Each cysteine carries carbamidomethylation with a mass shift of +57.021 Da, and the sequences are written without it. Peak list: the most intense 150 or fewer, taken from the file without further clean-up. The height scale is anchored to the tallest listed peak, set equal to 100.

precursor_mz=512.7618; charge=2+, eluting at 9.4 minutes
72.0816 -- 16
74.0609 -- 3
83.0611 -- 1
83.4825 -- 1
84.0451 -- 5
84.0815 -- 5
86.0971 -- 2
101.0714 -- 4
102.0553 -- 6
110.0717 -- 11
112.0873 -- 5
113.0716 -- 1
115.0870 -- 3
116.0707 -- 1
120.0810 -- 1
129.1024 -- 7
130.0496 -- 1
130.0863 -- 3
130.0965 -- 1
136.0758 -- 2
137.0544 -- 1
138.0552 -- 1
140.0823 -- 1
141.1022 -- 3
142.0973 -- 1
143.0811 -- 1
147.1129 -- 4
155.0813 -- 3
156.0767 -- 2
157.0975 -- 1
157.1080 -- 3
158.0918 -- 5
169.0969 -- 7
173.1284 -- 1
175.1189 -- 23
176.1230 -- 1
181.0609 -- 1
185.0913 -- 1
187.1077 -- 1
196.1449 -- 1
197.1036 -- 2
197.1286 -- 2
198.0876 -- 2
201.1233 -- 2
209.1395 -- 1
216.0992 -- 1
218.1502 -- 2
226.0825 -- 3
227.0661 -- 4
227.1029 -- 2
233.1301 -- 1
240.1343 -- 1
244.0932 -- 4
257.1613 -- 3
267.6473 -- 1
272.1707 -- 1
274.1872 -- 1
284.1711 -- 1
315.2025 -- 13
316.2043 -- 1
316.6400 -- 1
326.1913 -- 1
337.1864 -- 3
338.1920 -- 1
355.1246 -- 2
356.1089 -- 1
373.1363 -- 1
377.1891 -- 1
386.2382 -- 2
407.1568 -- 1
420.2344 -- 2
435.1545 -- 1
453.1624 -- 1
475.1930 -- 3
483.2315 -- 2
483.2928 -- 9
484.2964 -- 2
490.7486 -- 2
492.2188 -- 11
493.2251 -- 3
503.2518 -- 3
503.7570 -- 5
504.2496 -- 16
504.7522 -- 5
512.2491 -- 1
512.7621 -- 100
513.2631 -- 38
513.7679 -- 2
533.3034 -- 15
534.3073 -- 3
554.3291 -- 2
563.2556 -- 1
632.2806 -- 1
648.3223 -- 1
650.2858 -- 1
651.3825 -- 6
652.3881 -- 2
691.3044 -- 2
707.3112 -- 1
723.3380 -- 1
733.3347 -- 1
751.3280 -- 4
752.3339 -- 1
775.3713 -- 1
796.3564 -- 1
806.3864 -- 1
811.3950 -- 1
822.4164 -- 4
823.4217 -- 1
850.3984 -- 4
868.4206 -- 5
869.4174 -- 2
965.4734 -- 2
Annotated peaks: [(72.0816, "Imm-V"), (74.0609, "Imm-T"), (112.0873, "Imm-R-NH3"), (136.0758, "Imm-Y"), (157.1080, "y1-H2O"), (158.0918, "y1-NH3"), (173.1284, "int TV-CO"), (175.1189, "y1"), (176.1230, "y1 isotope"), (197.1036, "b2-NH3"), (201.1233, "int TV"), (257.1613, "y2-NH3"), (274.1872, "y2"), (316.6400, "b6-H2O^2"), (377.1891, "b3"), (407.1568, "int GYDA"), (475.1930, "b4-NH3"), (492.2188, "b4"), (493.2251, "b4 isotope"), (503.7570, "parent-H2O^2"), (504.2496, "parent-NH3^2"), (504.7522, "parent-NH3^2 isotope"), (512.7621, "parent^2"), (513.2631, "parent^2 isotope"), (513.7679, "parent^2 2nd isotope"), (533.3034, "y5"), (534.3073, "y5 isotope"), (563.2556, "b5"), (632.2806, "b6-H2O"), (648.3223, "y6"), (650.2858, "b6"), (723.3380, "a7"), (733.3347, "b7-H2O"), (751.3280, "b7"), (752.3339, "b7 isotope"), (811.3950, "y7"), (850.3984, "b8"), (868.4206, "y8"), (869.4174, "y8 isotope")]
Peptide matches:
#1 RGYDASTVR	99%
PTMs: none
Molecular formula: C42H69N15O15
Calculated monoisotopic mass: 1023.5098 Da
Mass error: -0.7 ppm
Protein: Sigma-54 dependent transcriptional regulator, Fis family (MXAN_3095, Q1D7S5)
Precursor neutral mass: 1023.509 Da
Order not fixed by the main ion series: none

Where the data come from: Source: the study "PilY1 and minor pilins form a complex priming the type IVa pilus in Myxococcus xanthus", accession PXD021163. The origin of the sample is Myxococcus xanthus DK 1622. Protein digestion was performed with trypsin. Mass spectrometer: Q Exactive.